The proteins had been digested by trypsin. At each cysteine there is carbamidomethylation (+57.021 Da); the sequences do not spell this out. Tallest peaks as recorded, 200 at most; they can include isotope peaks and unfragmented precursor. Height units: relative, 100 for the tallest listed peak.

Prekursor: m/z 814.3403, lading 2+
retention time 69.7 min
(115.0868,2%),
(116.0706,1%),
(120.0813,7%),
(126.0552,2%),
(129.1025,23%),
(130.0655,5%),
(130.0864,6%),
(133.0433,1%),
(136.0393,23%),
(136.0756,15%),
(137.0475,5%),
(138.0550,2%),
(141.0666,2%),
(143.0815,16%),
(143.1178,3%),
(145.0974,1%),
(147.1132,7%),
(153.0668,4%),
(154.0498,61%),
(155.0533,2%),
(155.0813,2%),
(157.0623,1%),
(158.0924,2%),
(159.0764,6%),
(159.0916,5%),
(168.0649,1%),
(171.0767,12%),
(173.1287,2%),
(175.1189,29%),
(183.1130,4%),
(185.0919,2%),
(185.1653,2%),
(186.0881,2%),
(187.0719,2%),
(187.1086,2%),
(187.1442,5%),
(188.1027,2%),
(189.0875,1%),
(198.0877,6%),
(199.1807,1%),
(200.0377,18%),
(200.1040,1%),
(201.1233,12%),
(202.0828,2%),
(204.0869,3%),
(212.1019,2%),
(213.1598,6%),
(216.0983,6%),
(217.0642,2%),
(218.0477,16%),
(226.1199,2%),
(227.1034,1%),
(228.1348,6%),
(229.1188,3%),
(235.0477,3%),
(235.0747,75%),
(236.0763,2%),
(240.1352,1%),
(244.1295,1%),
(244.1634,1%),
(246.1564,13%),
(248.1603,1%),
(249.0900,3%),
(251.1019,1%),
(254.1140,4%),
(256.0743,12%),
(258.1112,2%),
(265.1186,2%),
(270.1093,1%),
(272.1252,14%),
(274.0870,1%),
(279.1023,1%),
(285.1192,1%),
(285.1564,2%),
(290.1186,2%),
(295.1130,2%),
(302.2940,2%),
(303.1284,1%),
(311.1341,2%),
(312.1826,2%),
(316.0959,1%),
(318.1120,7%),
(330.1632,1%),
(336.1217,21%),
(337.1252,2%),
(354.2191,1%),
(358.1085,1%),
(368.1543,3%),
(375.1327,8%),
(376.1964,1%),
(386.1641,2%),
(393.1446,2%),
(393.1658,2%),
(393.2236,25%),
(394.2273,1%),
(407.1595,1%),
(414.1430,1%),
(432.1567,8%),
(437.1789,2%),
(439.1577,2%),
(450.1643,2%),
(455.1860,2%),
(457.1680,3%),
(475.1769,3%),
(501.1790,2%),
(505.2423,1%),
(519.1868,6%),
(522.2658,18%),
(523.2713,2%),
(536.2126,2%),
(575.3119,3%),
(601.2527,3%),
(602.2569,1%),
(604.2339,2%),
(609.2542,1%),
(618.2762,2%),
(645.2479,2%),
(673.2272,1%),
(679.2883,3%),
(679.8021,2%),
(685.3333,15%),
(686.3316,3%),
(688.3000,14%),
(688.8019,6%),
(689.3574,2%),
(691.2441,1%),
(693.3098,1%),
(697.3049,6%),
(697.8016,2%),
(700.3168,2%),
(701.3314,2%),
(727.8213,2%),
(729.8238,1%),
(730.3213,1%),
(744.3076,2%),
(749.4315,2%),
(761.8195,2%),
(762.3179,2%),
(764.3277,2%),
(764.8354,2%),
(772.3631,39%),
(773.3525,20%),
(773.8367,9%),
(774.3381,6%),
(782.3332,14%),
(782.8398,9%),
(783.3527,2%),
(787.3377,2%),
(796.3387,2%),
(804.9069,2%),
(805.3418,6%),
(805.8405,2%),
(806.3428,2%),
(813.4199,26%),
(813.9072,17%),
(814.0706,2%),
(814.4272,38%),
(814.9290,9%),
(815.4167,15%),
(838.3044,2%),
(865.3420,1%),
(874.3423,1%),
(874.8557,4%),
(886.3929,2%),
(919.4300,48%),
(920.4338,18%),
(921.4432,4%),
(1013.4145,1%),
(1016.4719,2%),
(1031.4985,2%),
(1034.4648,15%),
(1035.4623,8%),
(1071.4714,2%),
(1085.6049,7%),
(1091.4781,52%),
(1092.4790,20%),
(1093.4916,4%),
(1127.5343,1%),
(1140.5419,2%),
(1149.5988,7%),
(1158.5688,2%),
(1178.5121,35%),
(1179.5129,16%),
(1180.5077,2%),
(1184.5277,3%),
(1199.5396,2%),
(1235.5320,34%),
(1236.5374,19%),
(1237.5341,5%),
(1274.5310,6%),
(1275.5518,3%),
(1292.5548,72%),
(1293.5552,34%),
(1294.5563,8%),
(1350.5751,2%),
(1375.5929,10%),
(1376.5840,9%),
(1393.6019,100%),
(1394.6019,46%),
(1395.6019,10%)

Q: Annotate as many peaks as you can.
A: 120.0813 imm. F; 136.0756 imm. Y; 141.0666 int(TG-H2O); 158.0924 y1-NH3+; 159.0764 int(TG); 171.0767 b2-CH4SO+; 175.1189 y1+; 198.0877 int(TGG-H2O); 202.0828 int(GGS); 216.0983 int(TGG); 217.0642 b2-H2O+; 235.0747 b2+; 236.0763 b2+ M+1; 246.1564 y2+; 249.0900 int(M[Oxidation]T); 251.1019 int(SY); 272.1252 b3-CH4SO+; 303.1284 int(TGGS); 318.1120 b3-H2O+; 336.1217 b3+; 337.1252 b3+ M+1; 375.1327 b4-H2O+; 376.1964 y3-NH3+; 386.1641 b5-CH4SO+; 393.1446 b4+; 393.2236 y3+; 394.2273 y3+ M+1; 407.1595 int(SGDF); 432.1567 b5-H2O+; 450.1643 b5+; 505.2423 y4-NH3+; 519.1868 b6-H2O+; 522.2658 y4+; 523.2713 y4+ M+1; 618.2762 y11++; 645.2479 b8-CH4SO+; 685.3333 y5+; 686.3316 y5+ M+1; 688.3000 y13-H2O++; 688.8019 y13-H2O++ M+1; 697.3049 y13++; 697.8016 y13++ M+1; 761.8195 y14-H2O++; 762.3179 y14-H2O++ M+1; 772.3631 y6+; 838.3044 b9-H2O+; 919.4300 y7+; 920.4338 y7+ M+1; 921.4432 y7+ M+2; 1034.4648 y8+; 1035.4623 y8+ M+1; 1091.4781 y9+; 1092.4790 y9+ M+1; 1093.4916 y9+ M+2; 1178.5121 y10+; 1179.5129 y10+ M+1; 1180.5077 y10+ M+2; 1235.5320 y11+; 1236.5374 y11+ M+1; 1237.5341 y11+ M+2; 1292.5548 y12+; 1293.5552 y12+ M+1; 1294.5563 y12+ M+2; 1375.5929 y13-H2O+; 1393.6019 y13+; 1394.6019 y13+ M+1; 1395.6019 y13+ M+2

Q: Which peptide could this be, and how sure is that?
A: SM[Oxidation]TGGSGDFSYEFAR
Reliability: 99%